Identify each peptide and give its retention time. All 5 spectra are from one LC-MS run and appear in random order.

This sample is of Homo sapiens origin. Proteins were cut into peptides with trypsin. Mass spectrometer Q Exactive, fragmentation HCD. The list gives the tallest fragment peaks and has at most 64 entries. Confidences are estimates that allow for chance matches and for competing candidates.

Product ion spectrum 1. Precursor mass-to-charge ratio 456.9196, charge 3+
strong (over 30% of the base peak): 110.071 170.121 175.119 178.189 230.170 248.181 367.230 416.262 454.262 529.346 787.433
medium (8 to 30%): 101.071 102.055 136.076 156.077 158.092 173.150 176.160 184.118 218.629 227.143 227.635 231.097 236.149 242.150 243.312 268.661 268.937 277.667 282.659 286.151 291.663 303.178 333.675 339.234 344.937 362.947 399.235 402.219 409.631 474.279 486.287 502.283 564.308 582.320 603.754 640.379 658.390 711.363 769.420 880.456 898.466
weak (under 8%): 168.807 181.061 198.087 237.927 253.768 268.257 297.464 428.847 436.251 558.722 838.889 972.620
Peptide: [TMT6plex]-HSQEELLQR
Assignment confidence: 99%
Assigned peaks: 175.119: y1 +R, 303.178: y2 +Q, 416.262: y3 +L, 529.346: y4 +L, 658.390: y5 +E, 787.433: y6 +E, 367.230: b1 +[TMT6plex]-H, 184.118: b1^2+, 454.262: b2 +S, 227.635: b2^2+, 582.320: b3 +Q, 291.663: b3^2+, 711.363: b4 +E, 158.092: y1-NH3, 286.151: y2-NH3, 399.235: y3-NH3, 640.379: y5-H2O, 769.420: y6-H2O, 898.466: y7-NH3, 436.251: b2-H2O, 218.629: b2-H2O^2+, 564.308: b3-H2O, 282.659: b3-H2O^2+, 339.234: a1, 242.150: internal LQ, 101.071: immonium Q, 102.055: immonium E, 110.071: immonium H, 230.170: tag ion
Elution time: 40.1 minutes

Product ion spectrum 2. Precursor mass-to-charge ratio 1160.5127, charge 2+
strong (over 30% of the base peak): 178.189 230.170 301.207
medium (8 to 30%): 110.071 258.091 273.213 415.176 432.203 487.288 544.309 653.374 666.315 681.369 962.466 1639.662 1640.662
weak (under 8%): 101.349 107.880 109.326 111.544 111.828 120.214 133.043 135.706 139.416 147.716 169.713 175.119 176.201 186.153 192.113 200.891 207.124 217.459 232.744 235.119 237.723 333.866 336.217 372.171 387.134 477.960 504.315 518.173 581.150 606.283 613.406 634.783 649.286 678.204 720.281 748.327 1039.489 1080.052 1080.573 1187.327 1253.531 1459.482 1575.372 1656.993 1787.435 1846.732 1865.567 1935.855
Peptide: [TMT6plex]-AWGHPC[Carbamidomethyl]EMC[Carbamidomethyl]PAQPHPC[Carbamidomethyl]R
Assignment confidence: 99%
Assigned peaks: 175.119: y1 +R, 432.203: y3 +PC[Carbamidomethyl], 666.315: y5 +PH, 962.466: y8 +PAQ, 1253.531: y10 +MC[Carbamidomethyl], 1639.662: y13 +PC[Carbamidomethyl]E, 301.207: b1 +[TMT6plex]-A, 487.288: b2 +W, 544.309: b3 +G, 681.369: b4 +H, 415.176: y3-NH3, 649.286: y5-NH3, 273.213: a1, 653.374: a4, 387.134: internal PC[Carbamidomethyl]E, 518.173: internal PC[Carbamidomethyl]EM, 581.150: internal C[Carbamidomethyl]EMC[Carbamidomethyl], 678.204: internal PC[Carbamidomethyl]EMC[Carbamidomethyl], 110.071: immonium H, 133.043: immonium C(cam), 230.170: tag ion
Elution time: 50.2 minutes

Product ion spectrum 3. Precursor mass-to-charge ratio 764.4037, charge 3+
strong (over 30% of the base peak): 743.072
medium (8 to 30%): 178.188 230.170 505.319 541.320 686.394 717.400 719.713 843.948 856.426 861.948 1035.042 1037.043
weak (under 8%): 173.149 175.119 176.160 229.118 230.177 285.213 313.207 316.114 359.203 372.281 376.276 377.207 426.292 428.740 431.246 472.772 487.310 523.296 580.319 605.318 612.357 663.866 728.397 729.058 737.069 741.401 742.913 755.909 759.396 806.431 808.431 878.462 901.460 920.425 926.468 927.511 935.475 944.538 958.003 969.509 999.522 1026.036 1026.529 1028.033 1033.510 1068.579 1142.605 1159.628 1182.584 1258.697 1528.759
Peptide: [TMT6plex]-M[Oxidation]LDAEDIVNTARPDEK[TMT6plex]
Assignment confidence: 99%
Assigned peaks: 376.276: y1 +K[TMT6plex], 505.319: y2 +E, 717.400: y4 +PD, 359.203: y4^2+, 944.538: y6 +AR, 472.772: y6^2+, 523.296: y7^2+ +T, 1159.628: y8 +N, 580.319: y8^2+, 1258.697: y9 +V, 686.394: y10^2+ +I, 808.431: y12^2+ +ED, 843.948: y13^2+ +A, 901.460: y14^2+ +D, 958.003: y15^2+ +L, 377.207: b1 +[TMT6plex]-M[Oxidation], 605.318: b3 +LD, 920.425: b6 +AED, 1033.510: b7 +I, 487.310: y2-H2O, 428.740: y5-NH3^2+, 927.511: y6-NH3, 1142.605: y8-NH3, 426.292: b2-CH4SO, 541.320: b3-CH4SO, 612.357: b4-CH4SO, 741.401: b5-CH4SO, 856.426: b6-CH4SO, 969.509: b7-CH4SO, 1068.579: b8-CH4SO, 743.072: parent-CH4SO^3+, 316.114: internal DAE, 230.170: tag ion
Elution time: 72.3 minutes

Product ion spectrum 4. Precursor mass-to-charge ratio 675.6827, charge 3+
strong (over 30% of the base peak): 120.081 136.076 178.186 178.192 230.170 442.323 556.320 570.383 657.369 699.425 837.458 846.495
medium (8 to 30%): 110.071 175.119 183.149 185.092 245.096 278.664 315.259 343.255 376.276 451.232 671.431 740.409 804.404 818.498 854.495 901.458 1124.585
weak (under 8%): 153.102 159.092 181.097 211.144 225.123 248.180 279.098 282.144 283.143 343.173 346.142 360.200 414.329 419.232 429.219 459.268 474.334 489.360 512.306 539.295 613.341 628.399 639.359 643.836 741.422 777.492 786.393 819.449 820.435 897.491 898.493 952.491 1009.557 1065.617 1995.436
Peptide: [TMT6plex]-IVQEFYDPM[Oxidation]TPVNAR
Assignment confidence: 99%
Assigned peaks: 175.119: y1 +R, 360.200: y3 +NA, 459.268: y4 +V, 556.320: y5 +P, 278.664: y5^2+, 657.369: y6 +T, 804.404: y7 +M[Oxidation], 901.458: y8 +P, 451.232: y8^2+, 343.255: b1 +[TMT6plex]-I, 442.323: b2 +V, 570.383: b3 +Q, 699.425: b4 +E, 846.495: b5 +F, 1009.557: b6 +Y, 1124.585: b7 +D, 343.173: y3-NH3, 539.295: y5-NH3, 639.359: y6-H2O, 740.409: y7-CH4SO, 786.393: y7-H2O, 837.458: y8-CH4SO, 419.232: y8-CH4SO^2+, 952.491: y9-CH4SO, 315.259: a1, 414.329: a2, 671.431: a4, 818.498: a5, 245.096: internal PM[Oxidation], 279.098: internal YD, 346.142: internal PM[Oxidation]T, 120.081: immonium F, 136.076: immonium Y, 230.170: tag ion
Elution time: 85.7 minutes

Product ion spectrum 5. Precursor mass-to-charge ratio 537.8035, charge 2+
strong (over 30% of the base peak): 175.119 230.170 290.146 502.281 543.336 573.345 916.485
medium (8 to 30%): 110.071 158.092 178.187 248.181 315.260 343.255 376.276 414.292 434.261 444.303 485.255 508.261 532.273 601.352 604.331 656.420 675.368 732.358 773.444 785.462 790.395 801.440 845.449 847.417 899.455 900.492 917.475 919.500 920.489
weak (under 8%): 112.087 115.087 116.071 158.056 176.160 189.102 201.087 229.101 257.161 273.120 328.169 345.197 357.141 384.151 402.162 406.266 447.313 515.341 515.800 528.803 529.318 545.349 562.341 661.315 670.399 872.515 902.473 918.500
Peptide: [TMT6plex]-IAELEDR
Assignment confidence: 99%
Assigned peaks: 175.119: y1 +R, 290.146: y2 +D, 532.273: y4 +LE, 661.315: y5 +E, 732.358: y6 +A, 343.255: b1 +[TMT6plex]-I, 414.292: b2 +A, 543.336: b3 +E, 656.420: b4 +L, 785.462: b5 +E, 900.492: b6 +D, 158.092: y1-NH3, 273.120: y2-NH3, 402.162: y3-NH3, 315.260: a1, 515.341: a3, 528.803: parent-H2O^2+, 112.087: immonium R-NH3, 230.170: tag ion
Likely also present: [TMT6plex]-LTEPMVR (2+), giving 444.303: b2, 502.281: y4, 573.345: b3, 670.399: b4, 801.440: b5
Elution time: 62.0 minutes